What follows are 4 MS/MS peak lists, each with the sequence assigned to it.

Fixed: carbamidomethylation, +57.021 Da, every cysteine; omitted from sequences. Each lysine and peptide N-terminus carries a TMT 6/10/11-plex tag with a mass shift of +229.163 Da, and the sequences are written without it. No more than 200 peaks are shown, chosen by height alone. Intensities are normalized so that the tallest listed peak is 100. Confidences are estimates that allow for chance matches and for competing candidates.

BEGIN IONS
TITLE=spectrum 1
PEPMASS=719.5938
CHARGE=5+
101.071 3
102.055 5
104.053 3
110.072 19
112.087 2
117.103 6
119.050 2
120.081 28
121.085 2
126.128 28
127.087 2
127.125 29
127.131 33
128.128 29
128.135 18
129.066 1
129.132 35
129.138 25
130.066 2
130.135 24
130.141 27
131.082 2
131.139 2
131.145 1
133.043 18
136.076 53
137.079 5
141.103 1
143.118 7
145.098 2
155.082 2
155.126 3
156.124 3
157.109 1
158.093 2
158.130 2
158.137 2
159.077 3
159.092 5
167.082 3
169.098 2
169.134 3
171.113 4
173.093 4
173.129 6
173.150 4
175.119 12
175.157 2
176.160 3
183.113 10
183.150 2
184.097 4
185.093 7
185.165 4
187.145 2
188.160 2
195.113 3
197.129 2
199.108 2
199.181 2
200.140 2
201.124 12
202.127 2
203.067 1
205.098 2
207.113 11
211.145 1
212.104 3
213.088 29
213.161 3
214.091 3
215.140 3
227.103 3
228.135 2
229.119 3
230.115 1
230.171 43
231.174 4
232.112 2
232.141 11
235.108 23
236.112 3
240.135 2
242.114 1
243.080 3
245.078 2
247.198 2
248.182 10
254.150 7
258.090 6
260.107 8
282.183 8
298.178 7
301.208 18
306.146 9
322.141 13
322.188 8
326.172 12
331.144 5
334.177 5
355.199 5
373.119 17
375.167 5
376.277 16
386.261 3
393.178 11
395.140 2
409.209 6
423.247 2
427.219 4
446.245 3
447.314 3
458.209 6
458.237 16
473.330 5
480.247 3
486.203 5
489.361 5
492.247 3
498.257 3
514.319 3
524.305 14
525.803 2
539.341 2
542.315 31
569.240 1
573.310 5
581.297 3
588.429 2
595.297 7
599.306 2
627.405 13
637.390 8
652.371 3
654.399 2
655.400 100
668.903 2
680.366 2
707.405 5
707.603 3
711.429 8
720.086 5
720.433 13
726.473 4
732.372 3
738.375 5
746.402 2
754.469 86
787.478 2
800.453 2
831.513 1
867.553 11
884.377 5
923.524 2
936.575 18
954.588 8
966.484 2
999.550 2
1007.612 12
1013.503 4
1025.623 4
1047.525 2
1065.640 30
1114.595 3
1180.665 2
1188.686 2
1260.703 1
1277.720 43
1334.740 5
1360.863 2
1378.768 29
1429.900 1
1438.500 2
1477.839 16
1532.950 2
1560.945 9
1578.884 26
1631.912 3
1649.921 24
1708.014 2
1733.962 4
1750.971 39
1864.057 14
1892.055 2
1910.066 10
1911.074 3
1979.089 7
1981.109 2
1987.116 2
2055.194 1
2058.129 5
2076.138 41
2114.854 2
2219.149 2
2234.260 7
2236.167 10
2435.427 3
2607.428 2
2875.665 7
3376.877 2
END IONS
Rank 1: APGSLVISAYAVCPDITATVTPDLKHPEGR (0.99)
Elemental formula: C154[13C]8H263N39[15N]2O48S | Bonds covered: 24 of 29 | Protein's organism: Homo sapiens | Order not fixed by the main ion series: P2-S4, A11-V12, L24-K25, P27-E28
Marked peaks: immonium E (102.055), immonium H (110.072), immonium R-NH3 (112.087), reporter ion (126.128), internal PG-CO (127.087), reporter ion (127.125), reporter ion (127.131), reporter ion (128.128), reporter ion (128.135), reporter ion (129.132), reporter ion (129.138), reporter ion (130.135), reporter ion (130.141), internal SA-CO (131.082), reporter ion (131.139), reporter ion (131.145), immonium C(cam) (133.043), immonium Y (136.076), immonium Y 13C (137.079), internal AV-CO (143.118), internal TA-CO (145.098), internal PG (155.082), y1-H2O+ (157.109), y1-NH3+ (158.093), internal SA (159.077), internal AV (171.113), internal TA (173.093), internal SL-CO (173.129), y1+ (175.119), internal SL-H2O (183.113), internal PD-CO (185.093), internal LV-CO (185.165), internal IT-CO (187.145), internal IT-H2O (197.129), internal TP (199.108), internal SL (201.124), internal SL 13C (202.127), internal AY-CO (207.113), internal PD (213.088), internal LV (213.161), internal PD 13C (214.091), internal IT (215.140), internal PE (227.103), internal DI (229.119), cleaved tag (230.171), cleaved tag 13C (231.174), internal VC-CO (232.112), y2+ (232.141), internal AY (235.108), internal AY 13C (236.112), internal PGS (242.114), internal CP (258.090), internal VC (260.107), internal VTP (298.178), b1+ (301.208), internal AYA (306.146), internal SAY (322.141), internal PDI (326.172), internal AVC (331.144), internal YAV (334.177), internal PGSL (355.199), internal CPD (373.119), internal SAYA (393.178), internal PDIT (427.219), y4+ (458.237), internal CPDI (486.203), internal PDITA (498.257), a4+ (514.319), b4-H2O+ (524.305), b4+ (542.315), y5+ (595.297), internal PDITAT (599.306), a5+ (627.405), b5-H2O+ (637.390), b5+ (655.400), a6+ (726.473), b6+ (754.469), b7+ (867.553), y15-H2O++ (923.524), b8-H2O+ (936.575), b8+ (954.588), b9-H2O+ (1007.612), b9+ (1025.623), y7+ (1065.640), y8+ (1180.665), b10+ (1188.686), y9-NH3+ (1260.703), y9+ (1277.720), y10+ (1378.768), y11+ (1477.839), y12+ (1578.884), y13-H2O+ (1631.912), y13+ (1649.921), y14+ (1750.971), y15+ (1864.057), y16+ (1979.089), y17-H2O+ (2058.129), y17+ (2076.138), y18-NH3+ (2219.149), y18+ (2236.167)

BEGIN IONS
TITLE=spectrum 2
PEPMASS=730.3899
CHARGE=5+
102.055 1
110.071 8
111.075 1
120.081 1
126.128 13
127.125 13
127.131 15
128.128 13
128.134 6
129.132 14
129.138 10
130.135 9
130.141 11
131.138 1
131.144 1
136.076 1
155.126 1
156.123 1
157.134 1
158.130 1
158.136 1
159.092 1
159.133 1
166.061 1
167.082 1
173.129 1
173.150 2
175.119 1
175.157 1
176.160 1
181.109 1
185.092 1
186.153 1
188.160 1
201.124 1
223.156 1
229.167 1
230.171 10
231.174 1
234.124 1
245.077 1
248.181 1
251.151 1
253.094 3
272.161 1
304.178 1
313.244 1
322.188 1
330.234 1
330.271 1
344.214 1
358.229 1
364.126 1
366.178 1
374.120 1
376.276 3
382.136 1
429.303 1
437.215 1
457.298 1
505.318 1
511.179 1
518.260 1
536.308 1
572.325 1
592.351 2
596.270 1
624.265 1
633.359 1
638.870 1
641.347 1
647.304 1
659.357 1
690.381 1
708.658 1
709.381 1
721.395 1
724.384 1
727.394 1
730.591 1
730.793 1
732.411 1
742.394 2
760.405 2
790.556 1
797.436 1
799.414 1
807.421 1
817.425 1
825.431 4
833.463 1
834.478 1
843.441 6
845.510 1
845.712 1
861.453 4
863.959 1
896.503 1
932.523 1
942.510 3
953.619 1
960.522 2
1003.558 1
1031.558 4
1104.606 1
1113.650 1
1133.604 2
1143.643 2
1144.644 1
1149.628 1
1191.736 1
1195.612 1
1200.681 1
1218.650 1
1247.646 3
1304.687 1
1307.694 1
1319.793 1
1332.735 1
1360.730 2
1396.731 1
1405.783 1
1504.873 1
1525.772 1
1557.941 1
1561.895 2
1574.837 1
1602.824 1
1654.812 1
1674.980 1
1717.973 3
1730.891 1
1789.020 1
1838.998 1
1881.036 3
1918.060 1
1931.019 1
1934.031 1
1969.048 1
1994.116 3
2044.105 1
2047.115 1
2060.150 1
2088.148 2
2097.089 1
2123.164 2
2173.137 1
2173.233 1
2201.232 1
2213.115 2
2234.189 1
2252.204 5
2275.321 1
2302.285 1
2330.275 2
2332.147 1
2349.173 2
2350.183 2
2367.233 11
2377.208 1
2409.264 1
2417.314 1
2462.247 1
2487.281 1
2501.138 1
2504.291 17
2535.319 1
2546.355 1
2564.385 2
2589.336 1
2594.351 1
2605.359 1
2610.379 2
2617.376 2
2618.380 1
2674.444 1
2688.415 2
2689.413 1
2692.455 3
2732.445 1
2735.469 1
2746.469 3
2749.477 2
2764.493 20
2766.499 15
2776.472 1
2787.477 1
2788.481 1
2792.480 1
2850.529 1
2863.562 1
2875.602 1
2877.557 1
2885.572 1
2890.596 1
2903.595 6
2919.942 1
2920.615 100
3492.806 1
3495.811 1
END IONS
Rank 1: NLDSTTVAIHDEEIYCKSCYGKK (0.99)
Elemental formula: C148[13C]16H263N35[15N]4O49S2 | Bonds covered: 21 of 22 | Protein's organism: Homo sapiens | Order not fixed by the main ion series: G21-K22
Marked peaks: immonium E (102.055), immonium H (110.071), immonium H 13C (111.075), reporter ion (126.128), reporter ion (127.125), reporter ion (127.131), reporter ion (128.128), reporter ion (128.134), reporter ion (129.132), reporter ion (129.138), reporter ion (130.135), reporter ion (130.141), reporter ion (131.138), reporter ion (131.144), immonium Y (136.076), cleaved tag (230.171), cleaved tag 13C (231.174), internal TVA (272.161), internal AIH (322.188), b1+ (344.214), internal HDE-H2O (364.126), internal IHD (366.178), internal DEE (374.120), y1+ (376.276), internal HDE (382.136), a2+ (429.303), internal AIHD (437.215), b2+ (457.298), internal HDEE (511.179), b3+ (572.325), b4+ (659.357), a5+ (732.411), b5-H2O+ (742.394), b5+ (760.405), y3+ (790.556), a6+ (833.463), b6-H2O+ (843.441), b6+ (861.453), a7+ (932.523), b7-H2O+ (942.510), y4+ (953.619), b7+ (960.522), a8+ (1003.558), b8+ (1031.558), y5+ (1113.650), y6+ (1200.681), b11+ (1396.731), b12+ (1525.772), y7+ (1557.941), b13+ (1654.812), y8+ (1717.973), y9+ (1881.036), y10+ (1994.116), y11+ (2123.164), y12-H2O+ (2234.189), y12+ (2252.204), y13+ (2367.233), y14-NH3+ (2487.281), y14+ (2504.291), y15+ (2617.376), y15+ 13C (2618.380), y16+ (2688.415), y16+ 13C (2689.413), y17+ (2787.477), y17+ 13C (2788.481)

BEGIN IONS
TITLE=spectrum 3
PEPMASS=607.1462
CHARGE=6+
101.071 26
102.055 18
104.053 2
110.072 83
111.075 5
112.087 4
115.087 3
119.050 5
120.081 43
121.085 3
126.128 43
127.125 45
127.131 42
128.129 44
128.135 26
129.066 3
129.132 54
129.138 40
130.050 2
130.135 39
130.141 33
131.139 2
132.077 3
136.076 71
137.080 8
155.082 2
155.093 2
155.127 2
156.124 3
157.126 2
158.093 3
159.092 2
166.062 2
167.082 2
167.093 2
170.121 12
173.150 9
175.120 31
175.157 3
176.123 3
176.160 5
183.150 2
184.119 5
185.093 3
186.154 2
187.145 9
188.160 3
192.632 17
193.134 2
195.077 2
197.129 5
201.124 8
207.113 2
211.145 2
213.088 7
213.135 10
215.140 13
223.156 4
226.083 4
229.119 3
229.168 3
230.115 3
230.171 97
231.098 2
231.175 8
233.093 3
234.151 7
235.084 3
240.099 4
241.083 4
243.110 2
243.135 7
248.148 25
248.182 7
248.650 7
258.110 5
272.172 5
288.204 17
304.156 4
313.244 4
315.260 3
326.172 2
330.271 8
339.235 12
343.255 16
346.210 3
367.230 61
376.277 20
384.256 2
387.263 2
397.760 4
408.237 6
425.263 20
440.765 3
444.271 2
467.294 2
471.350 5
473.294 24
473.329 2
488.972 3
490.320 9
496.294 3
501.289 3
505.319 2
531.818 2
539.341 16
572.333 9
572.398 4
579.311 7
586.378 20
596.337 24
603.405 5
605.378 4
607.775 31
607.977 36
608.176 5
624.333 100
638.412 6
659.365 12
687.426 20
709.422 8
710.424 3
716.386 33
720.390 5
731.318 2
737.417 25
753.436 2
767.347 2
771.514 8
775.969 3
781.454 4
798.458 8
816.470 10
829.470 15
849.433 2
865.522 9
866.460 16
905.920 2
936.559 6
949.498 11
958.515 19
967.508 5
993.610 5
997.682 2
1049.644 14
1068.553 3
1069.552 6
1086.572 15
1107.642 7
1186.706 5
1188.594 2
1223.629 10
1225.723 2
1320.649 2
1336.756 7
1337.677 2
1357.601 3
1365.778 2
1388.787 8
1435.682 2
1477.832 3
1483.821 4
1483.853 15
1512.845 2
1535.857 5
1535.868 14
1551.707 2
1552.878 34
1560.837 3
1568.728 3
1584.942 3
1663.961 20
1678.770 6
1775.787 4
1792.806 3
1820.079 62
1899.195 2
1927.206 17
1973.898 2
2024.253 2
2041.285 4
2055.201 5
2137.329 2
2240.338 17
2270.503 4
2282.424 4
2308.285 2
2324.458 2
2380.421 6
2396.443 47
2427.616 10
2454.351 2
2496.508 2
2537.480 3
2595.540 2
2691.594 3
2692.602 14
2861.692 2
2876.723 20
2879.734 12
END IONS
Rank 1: HQELETLKDLYNQDDNHQELGSFHIR (0.99)
Elemental formula: C153[13C]8H247N43[15N]2O51 | Bonds covered: 18 of 25 | Protein's organism: Homo sapiens | Order not fixed by the main ion series: L7-D9, L10-D15
Marked peaks: immonium Q (101.071), immonium E (102.055), immonium H (110.072), immonium H 13C (111.075), immonium R-NH3 (112.087), immonium F (120.081), immonium F 13C (121.085), reporter ion (126.128), reporter ion (127.125), reporter ion (127.131), reporter ion (128.129), reporter ion (128.135), reporter ion (129.132), reporter ion (129.138), reporter ion (130.135), reporter ion (130.141), reporter ion (131.139), immonium Y (136.076), immonium Y 13C (137.080), y1-NH3+ (158.093), y1+ (175.120), y1+ 13C (176.123), b1++ (184.119), internal TL-CO (187.145), internal TL-H2O (197.129), internal DL-CO (201.124), internal ET-H2O (213.088), y3++ (213.135), internal TL (215.140), internal DL (229.119), internal QE-CO (230.115), cleaved tag (230.171), internal ET (231.098), cleaved tag 13C (231.175), internal QE-H2O (240.099), internal NQ (243.110), internal EL (243.135), b2++ (248.148), b2++ 13C (248.650), internal QE (258.110), y2+ (288.204), b3-NH3++ (304.156), a1+ (339.235), b1+ (367.230), y3-NH3+ (408.237), y3+ (425.263), a2+ (467.294), internal LK (471.350), internal KD (473.294), y4+ (572.333), internal TLK (572.398), internal LKD (586.378), a3+ (596.337), b3+ (624.333), y5+ (659.365), internal TLKD (687.426), a4+ (709.422), a4+ 13C (710.424), y6+ (716.386), b4-NH3+ (720.390), b4+ (737.417), y7+ (829.470), b5-NH3+ (849.433), b5+ (866.460), b6-H2O+ (949.498), y8+ (958.515), b6+ (967.508), y9-H2O+ (1068.553), y9-NH3+ (1069.552), y9+ (1086.572), y10+ (1223.629), y11-NH3+ (1320.649), y11+ (1337.677), y12-NH3+ (1435.682), b9-NH3+ (1535.857), b9+ (1552.878), y14-NH3+ (1678.770), y15-NH3+ (1792.806)

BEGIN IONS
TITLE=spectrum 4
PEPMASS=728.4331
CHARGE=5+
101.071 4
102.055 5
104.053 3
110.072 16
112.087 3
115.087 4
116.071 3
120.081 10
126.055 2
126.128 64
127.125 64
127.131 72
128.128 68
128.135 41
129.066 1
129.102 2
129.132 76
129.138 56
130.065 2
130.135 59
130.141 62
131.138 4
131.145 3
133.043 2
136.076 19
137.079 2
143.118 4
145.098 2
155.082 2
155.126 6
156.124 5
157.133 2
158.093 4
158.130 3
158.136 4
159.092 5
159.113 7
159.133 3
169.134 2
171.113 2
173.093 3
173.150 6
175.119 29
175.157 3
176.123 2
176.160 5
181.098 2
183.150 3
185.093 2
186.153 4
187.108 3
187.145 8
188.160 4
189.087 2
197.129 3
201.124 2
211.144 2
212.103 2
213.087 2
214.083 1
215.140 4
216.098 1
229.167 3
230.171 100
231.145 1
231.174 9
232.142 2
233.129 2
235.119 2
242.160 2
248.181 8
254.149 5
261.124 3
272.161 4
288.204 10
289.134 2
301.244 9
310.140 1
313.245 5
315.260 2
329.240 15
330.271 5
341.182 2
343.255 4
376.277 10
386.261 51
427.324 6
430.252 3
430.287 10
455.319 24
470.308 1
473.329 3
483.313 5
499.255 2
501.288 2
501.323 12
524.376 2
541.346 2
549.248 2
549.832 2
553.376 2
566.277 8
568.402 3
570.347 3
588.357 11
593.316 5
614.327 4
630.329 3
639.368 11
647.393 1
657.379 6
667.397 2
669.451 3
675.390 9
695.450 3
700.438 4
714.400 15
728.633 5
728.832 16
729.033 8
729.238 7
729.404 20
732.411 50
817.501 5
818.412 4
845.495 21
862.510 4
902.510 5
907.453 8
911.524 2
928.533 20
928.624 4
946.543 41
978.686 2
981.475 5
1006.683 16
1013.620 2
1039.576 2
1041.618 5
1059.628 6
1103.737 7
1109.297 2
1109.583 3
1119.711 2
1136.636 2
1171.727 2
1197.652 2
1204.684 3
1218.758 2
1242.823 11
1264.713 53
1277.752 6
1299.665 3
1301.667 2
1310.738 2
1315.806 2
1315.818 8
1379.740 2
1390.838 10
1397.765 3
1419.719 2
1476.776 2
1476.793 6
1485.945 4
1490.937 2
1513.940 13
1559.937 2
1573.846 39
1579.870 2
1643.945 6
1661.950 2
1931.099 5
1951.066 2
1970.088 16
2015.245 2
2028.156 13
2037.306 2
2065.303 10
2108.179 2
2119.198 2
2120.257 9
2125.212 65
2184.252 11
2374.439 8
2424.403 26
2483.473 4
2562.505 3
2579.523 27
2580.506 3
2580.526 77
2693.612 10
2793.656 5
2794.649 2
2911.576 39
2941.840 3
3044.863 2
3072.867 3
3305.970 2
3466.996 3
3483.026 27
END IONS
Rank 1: VTASSGITIPKPPKPPDKPLMPYMR (0.99)
Elemental formula: C156[13C]16H285N35[15N]4O41S2 | Bonds covered: 20 of 24 | Protein's organism: Homo sapiens | Order not fixed by the main ion series: P10-K11, P19-L20, P22-M24
Marked peaks: immonium M (104.053), immonium R-NH3 (112.087), reporter ion (126.128), reporter ion (127.125), reporter ion (127.131), reporter ion (128.128), reporter ion (128.135), reporter ion (129.132), reporter ion (129.138), reporter ion (130.135), reporter ion (130.141), reporter ion (131.138), reporter ion (131.145), immonium Y (136.076), immonium Y 13C (137.079), internal GI-CO (143.118), internal TA-CO (145.098), internal TA-H2O (155.082), y1-NH3+ (158.093), internal GI (171.113), internal TA (173.093), y1+ (175.119), y1+ 13C (176.123), internal IP-CO (183.150), internal PD-CO (185.093), internal IT-CO (187.145), internal IT-H2O (197.129), internal IP (211.144), internal PD (213.087), internal IT (215.140), cleaved tag (230.171), cleaved tag 13C (231.174), internal PY-CO (233.129), internal GIT-H2O (254.149), internal PY (261.124), internal GIT (272.161), y2-NH3+ (289.134), a1+ (301.244), internal PPD (310.140), b1+ (329.240), internal PK-CO (427.324), b2+ (430.287), internal PK (455.319), a3+ (473.329), b3-H2O+ (483.313), b3+ (501.323), y4-NH3+ (549.248), y4+ (566.277), internal IPK (568.402), b4-H2O+ (570.347), b4+ (588.357), a5+ (647.393), b5-H2O+ (657.379), internal KPPD (667.397), internal TIPK (669.451), b5+ (675.390), b6-H2O+ (714.400), b6+ (732.411), a7+ (817.501), b7+ (845.495), y7+ (907.453), internal PDKPLM (911.524), b8-H2O+ (928.533), b8+ (946.543), internal PKPPK (1006.683), b9-H2O+ (1041.618), b9+ (1059.628), internal PKPPKP (1103.737), y8+ (1264.713), y9+ (1379.740), y10+ (1476.793), a11+ (1485.945), b11+ (1513.940), y11+ (1573.846), y12+ (1931.099), y13+ (2028.156), a14+ (2037.306), b14+ (2065.303), y14-NH3+ (2108.179), y14+ (2125.212), b17+ (2374.439), y16-NH3+ (2562.505), y16+ (2579.523), y16+ 13C (2580.506), y16+ 13C (2580.526), y18+ (2793.656), y18+ 13C (2794.649), b20+ (2941.840), a21+ (3044.863), b21+ (3072.867)

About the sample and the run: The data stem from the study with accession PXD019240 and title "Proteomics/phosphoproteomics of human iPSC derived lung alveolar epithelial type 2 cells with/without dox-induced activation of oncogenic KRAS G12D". Sample: Homo sapiens. enzyme=trypsin. MS instrument: Q Exactive HF-X. Note that fragments of known charge are reported as if singly charged.